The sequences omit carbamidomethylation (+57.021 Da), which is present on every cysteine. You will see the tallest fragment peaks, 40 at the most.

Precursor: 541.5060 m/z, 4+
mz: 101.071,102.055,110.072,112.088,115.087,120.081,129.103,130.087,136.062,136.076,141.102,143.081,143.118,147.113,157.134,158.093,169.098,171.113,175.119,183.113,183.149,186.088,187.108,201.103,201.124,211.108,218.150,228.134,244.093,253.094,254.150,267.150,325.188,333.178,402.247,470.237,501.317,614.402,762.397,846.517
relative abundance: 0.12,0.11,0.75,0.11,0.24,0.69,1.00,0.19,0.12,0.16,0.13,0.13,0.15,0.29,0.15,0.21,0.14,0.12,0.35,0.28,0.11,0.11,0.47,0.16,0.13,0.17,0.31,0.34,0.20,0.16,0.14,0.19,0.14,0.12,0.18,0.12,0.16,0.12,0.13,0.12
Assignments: y1 = 147.113 | y2 = 218.150 | y3 = 333.178 | y4 = 470.237 | b2 = 228.134 | y1-H2O = 129.103 | y1-NH3 = 130.087 | y2-NH3 = 201.124 | y14-H3PO4++ = 762.397 | b2-NH3 = 211.108 | internal-AGD = 244.093 | Imm-E = 102.055 | Imm-H = 110.072
Rank 1: LNAAGDAISDKVS(ph)ENKHDAK
Reliability: 0.45
Other possibilities: LNAAGDAIS(ph)DKVSENKHDAK 0.45
The site of the modification is ambiguous.
Protein match: Glucose-repressible gene protein (grg-1, P22151)
Protein positions: 42-61
Species: Neurospora crassa
Measured neutral mass: 2161.995 Da

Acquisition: The analysed material came from Neurospora crassa. Sample conditions: strain: FGSC 2489; genotype: wild type; medium: Vogel's salts, pre-grown on 2% sucrose; treatment: D-glucose; dose: 2 mM; time: 2 minute; extract: IMAC phosphopeptide enrichment. Protease used: trypsin. MS used: Q Exactive.